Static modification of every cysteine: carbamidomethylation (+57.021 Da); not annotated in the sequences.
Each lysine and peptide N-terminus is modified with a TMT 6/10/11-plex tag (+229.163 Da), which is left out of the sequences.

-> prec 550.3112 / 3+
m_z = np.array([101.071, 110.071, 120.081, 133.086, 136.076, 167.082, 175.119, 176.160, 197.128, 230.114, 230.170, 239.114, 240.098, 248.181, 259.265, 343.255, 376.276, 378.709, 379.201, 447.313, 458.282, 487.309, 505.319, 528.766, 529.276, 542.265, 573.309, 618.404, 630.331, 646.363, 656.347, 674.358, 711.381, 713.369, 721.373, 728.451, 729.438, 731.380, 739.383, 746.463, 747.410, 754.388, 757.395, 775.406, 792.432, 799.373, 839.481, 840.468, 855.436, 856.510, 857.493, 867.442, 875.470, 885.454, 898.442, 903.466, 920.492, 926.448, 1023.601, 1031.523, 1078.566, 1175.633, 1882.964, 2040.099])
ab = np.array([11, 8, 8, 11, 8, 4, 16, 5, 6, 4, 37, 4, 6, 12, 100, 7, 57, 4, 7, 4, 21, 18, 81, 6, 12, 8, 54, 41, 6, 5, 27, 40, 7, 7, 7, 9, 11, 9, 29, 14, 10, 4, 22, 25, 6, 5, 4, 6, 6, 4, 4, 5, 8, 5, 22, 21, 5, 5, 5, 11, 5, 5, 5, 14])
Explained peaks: 376.276 (y1 +K) | 505.319 (y2 +E) | 618.404 (y3 +I) | 746.463 (y4 +Q) | 343.255 (b1 +L) | 458.282 (b2 +D) | 573.309 (b3 +D) | 674.358 (b4 +T) | 775.406 (b5 +T) | 903.466 (b6 +Q) | 1031.523 (b7 +Q) | 487.309 (y2-18) | 728.451 (y4-18) | 729.438 (y4-17) | 856.510 (y5-18) | 857.493 (y5-17) | 656.347 (b4-18) | 757.395 (b5-18) | 885.454 (b6-18) | 646.363 (a4) | 747.410 (a5) | 875.470 (a6) | 230.114 (int TQ) | 101.071 (Q immonium) | 230.170 (whole tag)
Sequence: LDDTTQQIEK (99%)
Mods: only the fixed ones
Precursor mass error: +2.0 ppm
Intensity explained: 58%
Cleavages seen: 9 of 9
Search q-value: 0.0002
Taxon: Bacillus subtilis
Precursor neutral mass: 1647.912 Da
Stretches of unproven order: none

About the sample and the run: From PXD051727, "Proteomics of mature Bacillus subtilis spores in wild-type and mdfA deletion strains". Source organism: Bacillus subtilis PY79. Cleavage enzyme: trypsin. The instrument was Orbitrap Fusion.